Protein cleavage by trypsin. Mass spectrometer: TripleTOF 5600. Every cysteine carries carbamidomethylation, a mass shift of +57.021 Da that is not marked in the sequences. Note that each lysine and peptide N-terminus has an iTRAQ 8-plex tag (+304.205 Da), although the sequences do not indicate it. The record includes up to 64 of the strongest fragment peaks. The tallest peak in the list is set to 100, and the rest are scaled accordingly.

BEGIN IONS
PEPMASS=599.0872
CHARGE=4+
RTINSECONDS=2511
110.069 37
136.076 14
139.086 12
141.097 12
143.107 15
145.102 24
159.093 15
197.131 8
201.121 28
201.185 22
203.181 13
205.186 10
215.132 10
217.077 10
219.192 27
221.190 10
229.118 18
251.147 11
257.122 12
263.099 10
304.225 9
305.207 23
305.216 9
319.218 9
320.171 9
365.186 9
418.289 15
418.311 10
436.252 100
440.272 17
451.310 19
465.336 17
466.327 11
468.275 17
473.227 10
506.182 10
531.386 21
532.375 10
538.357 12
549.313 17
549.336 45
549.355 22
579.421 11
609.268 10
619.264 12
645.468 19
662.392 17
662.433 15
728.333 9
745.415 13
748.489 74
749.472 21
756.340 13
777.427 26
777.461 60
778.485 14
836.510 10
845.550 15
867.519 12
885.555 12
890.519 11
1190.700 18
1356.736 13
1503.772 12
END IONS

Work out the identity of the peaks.
451.310 = y1, 538.357 = y2, 748.489 = y4, 885.555 = y5, 1356.736 = y9, 436.252 = b1, 549.336 = b2, 662.433 = b3, 777.461 = b4, 890.519 = b5, 867.519 = y5-H2O, 110.069 = imm H

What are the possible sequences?
MLLDIFDENLHPLSK
How sure: 0.99
Close rivals: -

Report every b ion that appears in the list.
b1, b2, b3, b4 and b5.

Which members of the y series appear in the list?
y1, y2, y4, y5 and y9.